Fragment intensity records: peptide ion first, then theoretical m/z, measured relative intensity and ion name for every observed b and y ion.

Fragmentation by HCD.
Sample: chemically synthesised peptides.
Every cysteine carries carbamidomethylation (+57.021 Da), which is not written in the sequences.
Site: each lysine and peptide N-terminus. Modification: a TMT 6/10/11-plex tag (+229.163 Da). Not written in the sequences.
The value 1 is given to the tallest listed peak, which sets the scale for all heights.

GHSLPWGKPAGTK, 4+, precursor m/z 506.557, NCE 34
702.435(0.57) "y5"
700.427(1.00) "y9^2"
661.393(0.08) "b8^2"
651.900(0.50) "y8^2"
624.367(0.60) "b4"
605.382(0.12) "y4"
558.861(0.87) "y7^2"
534.345(0.22) "y3"
530.350(0.13) "y6^2"
511.283(0.71) "b3"
497.294(0.02) "b10^3"
482.764(0.03) "b7^2"
477.323(0.04) "y2"
467.287(0.58) "y9^3"
441.264(0.02) "b8^3"
434.936(0.05) "y8^3"
424.251(0.26) "b2"
376.276(0.10) "y1"
361.213(0.03) "b5^2"
351.721(0.20) "y5^2"
312.687(0.13) "b4^2"
287.192(0.04) "b1"
256.145(0.57) "b3^2"
212.629(0.15) "b2^2"

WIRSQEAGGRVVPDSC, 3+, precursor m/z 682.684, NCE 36
1146.521(0.06) "y11"
1017.478(0.18) "y10"
890.986(0.24) "b14^2"
815.902(0.06) "y15^2"
784.947(0.12) "b12^2"
735.412(0.06) "b11^2"
685.878(0.12) "b10^2"
607.828(0.06) "b9^2"
579.317(0.12) "b8^2"
577.229(0.06) "y5"
550.806(0.12) "b7^2"
529.334(0.18) "b2"
515.288(0.29) "b6^2"
478.160(1.00) "y4"
450.766(0.12) "b5^2"
416.250(0.24) "b1"
386.737(0.06) "b4^2"
381.107(0.06) "y3"
343.221(0.35) "b3^2"
266.081(0.71) "y2"
179.048(0.76) "y1"

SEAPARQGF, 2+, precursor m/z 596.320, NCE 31
875.437(0.19) "y8"
746.394(0.54) "y7"
685.372(0.39) "b5"
675.357(0.37) "y6"
614.335(0.05) "b4"
578.305(0.03) "y5"
517.282(1.00) "b3"
507.267(0.04) "y4"
485.269(0.13) "b7^2"
446.245(0.55) "b2"
421.240(0.71) "b6^2"
351.166(0.10) "y3"
317.202(0.18) "b1"
223.108(0.12) "y2"
166.086(0.16) "y1"

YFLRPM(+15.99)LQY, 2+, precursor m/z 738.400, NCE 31
1083.566(0.48) "y8"
936.497(0.17) "y7"
823.413(0.13) "y6"
809.487(0.52) "b4"
667.312(0.30) "y5"
653.386(0.52) "b3"
647.863(1.00) "b8^2"
583.833(0.15) "b7^2"
540.302(0.56) "b2"
527.291(0.15) "b6^2"
405.247(0.24) "b4^2"
393.234(0.81) "b1"
310.140(0.20) "y2"
182.081(0.19) "y1"

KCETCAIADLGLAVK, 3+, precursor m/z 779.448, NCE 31
1507.765(0.02) "b9"
1460.834(0.01) "y12"
1392.738(0.02) "b8"
1321.701(0.03) "b7"
1208.617(0.03) "b6"
1199.756(0.02) "y10"
1137.580(0.02) "b5"
1128.719(0.05) "y9"
1015.635(0.22) "y8"
981.034(0.08) "b14^2"
977.549(0.01) "b4"
944.598(0.19) "y7"
931.499(0.22) "b13^2"
895.981(0.28) "b12^2"
876.501(0.01) "b3"
839.439(0.50) "b11^2"
829.571(0.19) "y6"
810.928(0.38) "b10^2"
754.386(1.00) "b9^2"
747.459(0.04) "b2"
716.487(0.49) "y5"
696.873(0.32) "b8^2"
661.354(0.47) "b7^2"
659.465(0.14) "y4"
604.812(0.38) "b6^2"
569.293(0.11) "b5^2"
546.381(0.36) "y3"
489.278(0.03) "b4^2"
475.344(0.26) "y2"
438.754(0.05) "b3^2"
376.276(0.27) "y1"

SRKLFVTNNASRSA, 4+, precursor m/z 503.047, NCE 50
820.391(0.19) "y8"
759.961(0.11) "b9^2"
719.343(0.21) "y7"
702.940(0.23) "b8^2"
645.919(0.09) "b7^2"
605.300(0.40) "y6"
545.860(0.30) "b5^2"
506.977(0.14) "b9^3"
491.257(0.68) "y5"
473.303(0.37) "b2"
472.326(0.21) "b4^2"
468.962(0.18) "b8^3"
430.948(0.12) "b7^3"
420.220(1.00) "y4"
415.784(0.07) "b3^2"
397.266(0.14) "b6^3"
364.243(0.25) "b5^3"
333.188(0.25) "y3"
317.202(0.18) "b1"
315.220(0.14) "b4^3"
277.525(0.12) "b3^3"
177.087(0.32) "y2"

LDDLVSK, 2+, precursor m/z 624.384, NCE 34
905.514(0.15) "y6"
872.493(0.04) "b6"
790.487(0.23) "y5"
785.461(0.17) "b5"
686.392(0.21) "b4"
675.460(0.59) "y4"
573.308(1.00) "b3"
562.376(0.25) "y3"
463.308(0.52) "y2"
458.281(0.56) "b2"
376.276(0.23) "y1"
343.254(0.34) "b1"

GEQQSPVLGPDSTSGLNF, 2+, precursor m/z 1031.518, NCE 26
1782.907(0.02) "b16"
1612.802(0.02) "b14"
1525.770(0.06) "b13"
1424.722(0.03) "b12"
1337.690(0.08) "b11"
1303.653(0.07) "y13"
1125.610(0.33) "b9"
1107.532(0.16) "y11"
1068.589(1.00) "b8"
994.448(0.29) "y10"
955.505(0.81) "b7"
937.426(0.12) "y9"
856.436(0.02) "b6"
759.383(0.46) "b5"
725.346(0.03) "y7"
672.351(0.17) "b4"
638.314(0.03) "y6"
544.293(0.04) "b3"
537.267(0.06) "y5"
450.235(0.03) "y4"
416.234(0.03) "b2"
393.213(0.02) "y3"
280.129(0.16) "y2"
166.086(0.02) "y1"